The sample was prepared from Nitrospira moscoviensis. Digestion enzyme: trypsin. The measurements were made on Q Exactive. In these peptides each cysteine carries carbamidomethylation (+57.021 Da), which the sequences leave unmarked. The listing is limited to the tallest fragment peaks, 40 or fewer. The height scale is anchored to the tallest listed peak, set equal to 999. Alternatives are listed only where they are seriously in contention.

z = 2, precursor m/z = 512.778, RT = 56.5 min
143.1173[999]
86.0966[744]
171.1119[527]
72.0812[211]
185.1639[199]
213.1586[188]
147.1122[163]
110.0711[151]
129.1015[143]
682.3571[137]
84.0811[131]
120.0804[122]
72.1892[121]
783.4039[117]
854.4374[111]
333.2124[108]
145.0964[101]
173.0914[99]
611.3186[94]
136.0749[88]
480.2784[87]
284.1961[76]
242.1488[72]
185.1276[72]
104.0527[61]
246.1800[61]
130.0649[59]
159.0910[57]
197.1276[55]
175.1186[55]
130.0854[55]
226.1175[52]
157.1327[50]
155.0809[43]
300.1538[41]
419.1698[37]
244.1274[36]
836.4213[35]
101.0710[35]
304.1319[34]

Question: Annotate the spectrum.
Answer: 72.0812 (V immonium); 84.0811 (K-NH3 immonium); 86.0966 (L/I immonium); 104.0527 (M immonium); 120.0804 (F immonium); 129.1015 (y1-H2O); 130.0854 (y1-NH3); 143.1173 (a2); 145.0964 (internal AT-CO); 147.1122 (y1); 155.0809 (internal AT-H2O); 157.1327 (internal LA-CO); 171.1119 (b2); 173.0914 (internal AT); 185.1276 (internal LA); 226.1175 (internal ATA-H2O); 242.1488 (b3); 244.1274 (internal ATA); 246.1800 (y2); 304.1319 (internal TAM); 333.2124 (y3); 480.2784 (y4); 611.3186 (y5); 682.3571 (y6); 783.4039 (y7); 854.4374 (y8)

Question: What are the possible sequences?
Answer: GLATAMFSVK
Confidence: 99%

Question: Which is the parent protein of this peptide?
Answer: YhdP central domain-containing protein (NITMOv2_3250, A0A0K2GFA7), residues 1047 to 1056.

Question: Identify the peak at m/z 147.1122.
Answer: Ion: y1. m/z: 147.1122. Corresponds to the last residue (K), charge 1+.

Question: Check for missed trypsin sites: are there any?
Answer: No.